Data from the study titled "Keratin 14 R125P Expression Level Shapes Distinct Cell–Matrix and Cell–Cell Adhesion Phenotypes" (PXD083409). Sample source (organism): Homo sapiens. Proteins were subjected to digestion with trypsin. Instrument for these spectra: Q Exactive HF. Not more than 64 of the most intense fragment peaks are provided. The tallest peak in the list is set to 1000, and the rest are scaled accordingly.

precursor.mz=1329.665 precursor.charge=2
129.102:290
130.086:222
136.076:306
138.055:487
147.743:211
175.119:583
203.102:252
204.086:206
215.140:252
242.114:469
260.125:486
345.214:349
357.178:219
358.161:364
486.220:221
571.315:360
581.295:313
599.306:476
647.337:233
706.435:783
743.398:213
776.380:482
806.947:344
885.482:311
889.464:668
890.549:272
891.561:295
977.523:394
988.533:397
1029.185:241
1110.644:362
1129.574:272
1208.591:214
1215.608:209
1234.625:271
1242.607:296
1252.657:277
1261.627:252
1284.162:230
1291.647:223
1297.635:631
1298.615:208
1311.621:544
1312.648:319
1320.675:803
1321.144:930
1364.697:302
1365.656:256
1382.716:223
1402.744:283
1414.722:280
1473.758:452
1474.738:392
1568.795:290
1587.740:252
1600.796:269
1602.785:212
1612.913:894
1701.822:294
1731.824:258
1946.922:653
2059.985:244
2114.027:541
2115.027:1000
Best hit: ELENLLSQEEEENIVLEEENKK [probable]
Elemental formula: C112H184N28O46
From protein: Golgin subfamily B member 1 (GOLGB1, Q14789)
Species: Homo sapiens
Order taken from the database: E1-L2, E3-N4, S7-Q8, E11-I14, E18-K22
Assigned peaks:
| m/z | ion |
|---|---|
| 1321.144 | precursor-NH3++ |
| 889.464 | y7 |
| 1946.922 | y16 |
| 776.380 | y6 |
| 599.306 | b5 |
| 1473.758 | y12 |
| 988.533 | y8 |
| 581.295 | b5-H2O |
| 129.102 | y1-H2O |
| 1731.824 | y14 |
| 215.140 | a2 |
| 647.337 | y5 |
| 130.086 | y1-NH3 |
| 486.220 | b4 |
| 357.178 | internal-LEN |
| 1208.591 | y20++ |
| 1602.785 | y13 |